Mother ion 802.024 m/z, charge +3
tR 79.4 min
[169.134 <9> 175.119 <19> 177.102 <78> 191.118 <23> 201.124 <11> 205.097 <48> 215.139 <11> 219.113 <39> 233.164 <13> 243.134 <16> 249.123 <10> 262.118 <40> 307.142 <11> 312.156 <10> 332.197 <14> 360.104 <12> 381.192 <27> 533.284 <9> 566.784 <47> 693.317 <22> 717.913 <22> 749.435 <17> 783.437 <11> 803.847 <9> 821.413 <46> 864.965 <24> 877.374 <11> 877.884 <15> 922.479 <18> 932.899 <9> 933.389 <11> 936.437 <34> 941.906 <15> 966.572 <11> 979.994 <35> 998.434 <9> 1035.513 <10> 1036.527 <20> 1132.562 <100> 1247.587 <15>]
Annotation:
* 175.12 = y1
* 177.10 = a2
* 205.10 = b2
* 215.14 = int IE-CO
* 243.13 = int IE
* 262.12 = b3
* 312.16 = int DPV
* 360.10 = int DDE
* 533.28 = y4
* 566.78 = y9²⁺
* 693.32 = y5
* 803.85 = y13²⁺
* 821.41 = y6
* 877.37 = y14²⁺
* 932.90 = y15-H2O²⁺
* 933.39 = y15-NH3²⁺
* 936.44 = y7
* 941.91 = y15²⁺
* 998.43 = y16²⁺
* 1035.51 = y8
* 1132.56 = y9
* 1247.59 = y10
Best candidate: GFGFIEFDDEDPVDKC(cam)NLMR (99%)
Elemental formula: C105H154N26O35S2; Calculated monoisotopic mass: 2403.0511 Da; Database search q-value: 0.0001; Neutral mass: 2403.050 Da

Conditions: The origin of the sample is Dreissena polymorpha. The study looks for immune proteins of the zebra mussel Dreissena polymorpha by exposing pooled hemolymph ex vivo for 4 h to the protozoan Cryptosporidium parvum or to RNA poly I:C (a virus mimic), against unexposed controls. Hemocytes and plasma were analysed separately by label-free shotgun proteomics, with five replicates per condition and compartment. The enzyme used for digestion was trypsin. Source instrument: Q Exactive HF.